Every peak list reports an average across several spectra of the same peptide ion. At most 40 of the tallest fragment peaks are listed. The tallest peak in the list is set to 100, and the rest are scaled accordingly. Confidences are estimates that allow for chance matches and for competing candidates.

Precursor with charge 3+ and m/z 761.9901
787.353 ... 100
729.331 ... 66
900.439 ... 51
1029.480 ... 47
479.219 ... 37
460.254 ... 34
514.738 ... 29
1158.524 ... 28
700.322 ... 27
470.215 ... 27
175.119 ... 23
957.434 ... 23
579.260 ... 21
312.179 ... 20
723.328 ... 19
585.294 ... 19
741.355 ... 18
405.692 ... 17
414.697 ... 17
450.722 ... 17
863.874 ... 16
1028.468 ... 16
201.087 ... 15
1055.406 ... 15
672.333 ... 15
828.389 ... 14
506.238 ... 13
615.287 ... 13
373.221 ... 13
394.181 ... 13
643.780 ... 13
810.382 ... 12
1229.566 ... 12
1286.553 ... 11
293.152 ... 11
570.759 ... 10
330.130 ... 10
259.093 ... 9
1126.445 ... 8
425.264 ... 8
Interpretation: [iTRAQ4plex]-EVSPDS[Phospho]SEAEELSDC[Carbamidomethyl]LHR - likely, 75%; alternatively [iTRAQ4plex]-EVSPDSS[Phospho]EAEELSDC[Carbamidomethyl]LHR - unlikely, 20%
The doubt is over which residue is modified.
Source protein: Chloride channel CLIC-like protein 1 (Clcc1, Q99LI2)
Peak labels, taking the likeliest candidate: 175.12 is y1; 201.09 is internal-EA; 259.09 is internal-EE; 293.15 is y4++; 312.18 is y2; 330.13 is internal-EAE; 373.22 is b2; 394.18 is y6++; 425.26 is y3; 450.72 is y7++; 460.25 is b3; 506.24 is y8-H2O++; 570.76 is y9-H2O++; 585.29 is y4; 615.29 is y10++; 672.33 is b5; 700.32 is y5; 723.33 is y12++; 729.33 is precursor-H3PO4+++; 741.36 is b6-H3PO4; 787.35 is y6; 828.39 is b7-H3PO4; 863.87 is y15-H3PO4++; 900.44 is y7; 957.43 is b8-H3PO4; 1028.47 is b9-H3PO4; 1029.48 is y8; 1055.41 is b8; 1126.45 is b9; 1158.52 is y9; 1229.57 is y10; 1286.55 is b11-H3PO4

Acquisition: The sample material stems from Mus musculus. Fragmentation method: HCD.